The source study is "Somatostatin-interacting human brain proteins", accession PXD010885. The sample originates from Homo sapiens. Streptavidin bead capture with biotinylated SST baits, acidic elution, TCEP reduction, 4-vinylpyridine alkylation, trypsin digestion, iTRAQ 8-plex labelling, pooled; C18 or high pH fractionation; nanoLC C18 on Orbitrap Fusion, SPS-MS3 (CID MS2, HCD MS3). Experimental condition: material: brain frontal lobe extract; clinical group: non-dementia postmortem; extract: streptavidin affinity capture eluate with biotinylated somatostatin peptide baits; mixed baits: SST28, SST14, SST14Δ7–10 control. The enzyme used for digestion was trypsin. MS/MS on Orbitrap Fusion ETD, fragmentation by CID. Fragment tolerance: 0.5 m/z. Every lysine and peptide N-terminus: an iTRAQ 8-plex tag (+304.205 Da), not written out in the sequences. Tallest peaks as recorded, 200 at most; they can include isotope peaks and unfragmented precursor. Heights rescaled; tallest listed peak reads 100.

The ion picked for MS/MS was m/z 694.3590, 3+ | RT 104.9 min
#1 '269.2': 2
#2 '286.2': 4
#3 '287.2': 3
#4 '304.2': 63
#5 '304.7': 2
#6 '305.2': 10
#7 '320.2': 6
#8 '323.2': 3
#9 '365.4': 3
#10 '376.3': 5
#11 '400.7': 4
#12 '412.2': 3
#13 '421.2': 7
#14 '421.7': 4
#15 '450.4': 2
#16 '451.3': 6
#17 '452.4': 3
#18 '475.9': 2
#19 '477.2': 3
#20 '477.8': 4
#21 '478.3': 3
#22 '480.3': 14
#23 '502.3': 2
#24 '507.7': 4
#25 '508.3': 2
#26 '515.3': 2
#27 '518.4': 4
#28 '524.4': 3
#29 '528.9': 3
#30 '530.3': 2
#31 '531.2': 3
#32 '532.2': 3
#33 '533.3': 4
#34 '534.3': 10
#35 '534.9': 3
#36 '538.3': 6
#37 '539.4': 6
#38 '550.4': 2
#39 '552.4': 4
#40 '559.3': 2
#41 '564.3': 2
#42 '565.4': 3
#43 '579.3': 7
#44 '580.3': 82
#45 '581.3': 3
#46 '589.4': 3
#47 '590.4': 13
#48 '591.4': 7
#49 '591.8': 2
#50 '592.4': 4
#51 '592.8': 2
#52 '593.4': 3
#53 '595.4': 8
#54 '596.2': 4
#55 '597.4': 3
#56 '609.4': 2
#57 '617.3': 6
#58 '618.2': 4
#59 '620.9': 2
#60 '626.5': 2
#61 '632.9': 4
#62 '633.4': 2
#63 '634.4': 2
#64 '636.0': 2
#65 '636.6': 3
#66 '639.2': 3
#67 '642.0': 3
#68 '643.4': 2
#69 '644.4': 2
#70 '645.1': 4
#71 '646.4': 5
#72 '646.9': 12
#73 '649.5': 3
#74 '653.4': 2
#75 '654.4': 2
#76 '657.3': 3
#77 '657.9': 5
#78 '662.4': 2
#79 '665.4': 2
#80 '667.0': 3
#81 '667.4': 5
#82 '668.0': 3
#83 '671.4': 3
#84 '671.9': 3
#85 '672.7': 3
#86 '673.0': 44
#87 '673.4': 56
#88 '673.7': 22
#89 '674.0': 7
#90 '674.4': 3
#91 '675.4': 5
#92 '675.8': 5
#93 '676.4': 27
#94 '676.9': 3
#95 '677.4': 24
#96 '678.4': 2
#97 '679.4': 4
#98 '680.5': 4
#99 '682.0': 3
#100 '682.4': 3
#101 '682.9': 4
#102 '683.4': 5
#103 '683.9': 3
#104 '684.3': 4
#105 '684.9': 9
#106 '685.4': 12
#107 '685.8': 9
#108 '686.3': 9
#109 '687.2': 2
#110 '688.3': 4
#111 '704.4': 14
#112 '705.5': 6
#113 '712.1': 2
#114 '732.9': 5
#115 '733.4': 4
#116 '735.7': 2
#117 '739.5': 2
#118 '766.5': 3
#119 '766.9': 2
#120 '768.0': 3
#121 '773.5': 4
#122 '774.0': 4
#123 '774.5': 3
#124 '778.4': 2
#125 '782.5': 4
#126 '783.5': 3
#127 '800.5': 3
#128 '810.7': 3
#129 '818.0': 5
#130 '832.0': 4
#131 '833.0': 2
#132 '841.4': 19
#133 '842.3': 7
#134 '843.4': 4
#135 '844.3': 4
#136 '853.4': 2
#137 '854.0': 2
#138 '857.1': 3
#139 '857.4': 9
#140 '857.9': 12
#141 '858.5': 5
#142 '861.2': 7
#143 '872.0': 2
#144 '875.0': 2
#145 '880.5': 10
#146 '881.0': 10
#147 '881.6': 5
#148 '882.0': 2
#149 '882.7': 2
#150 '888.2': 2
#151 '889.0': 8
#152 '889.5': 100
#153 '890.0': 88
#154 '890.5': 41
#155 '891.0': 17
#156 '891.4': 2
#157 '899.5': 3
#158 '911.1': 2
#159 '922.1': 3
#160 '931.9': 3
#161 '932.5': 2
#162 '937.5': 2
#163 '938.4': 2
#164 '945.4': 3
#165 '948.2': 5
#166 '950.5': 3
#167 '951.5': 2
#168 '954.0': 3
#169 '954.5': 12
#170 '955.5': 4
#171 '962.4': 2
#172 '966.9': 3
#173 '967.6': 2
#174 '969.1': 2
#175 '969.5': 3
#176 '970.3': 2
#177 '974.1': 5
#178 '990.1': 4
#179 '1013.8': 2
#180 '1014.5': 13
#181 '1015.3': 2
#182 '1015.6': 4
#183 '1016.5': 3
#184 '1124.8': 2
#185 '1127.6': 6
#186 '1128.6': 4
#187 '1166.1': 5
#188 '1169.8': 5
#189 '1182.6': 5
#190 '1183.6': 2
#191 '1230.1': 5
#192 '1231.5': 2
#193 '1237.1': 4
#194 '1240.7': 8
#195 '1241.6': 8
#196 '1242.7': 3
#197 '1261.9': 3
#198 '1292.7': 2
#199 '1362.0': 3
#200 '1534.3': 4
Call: AYNM(+15.99)VDIIHSVVDER
Estimated probability: 0.99
Calculated monoisotopic mass: 2080.0566 Da
Precursor mass error: -0.7 ppm
Share of listed intensity explained: 23%
Organism: Homo sapiens
Measured neutral mass: 2080.055 Da
Order not fixed by the main ion series: V12-D13, E14-R15
Peak identities: 304.2 is y(2)+, 518.4 is y(4)+, 617.3 is y(5)+, 704.4 is y(6)+, 841.4 is y(7)+, 954.5 is y(8)+, 534.3 is y(9)++, 1182.6 is y(10)+, 376.3 is b(1)+, 539.4 is b(2)+, 653.4 is b(3)+, 800.5 is b(4)+, 899.5 is b(5)+, 1014.5 is b(6)+, 1127.6 is b(7)+, 1240.7 is b(8)+, 889.5 is b(13)++, 880.5 is b(13)-H2O++, 705.5 is y(6)+ isotope, 842.3 is y(7)+ isotope, 955.5 is y(8)+ isotope, 1128.6 is b(7)+ isotope, 1183.6 is y(10)+ isotope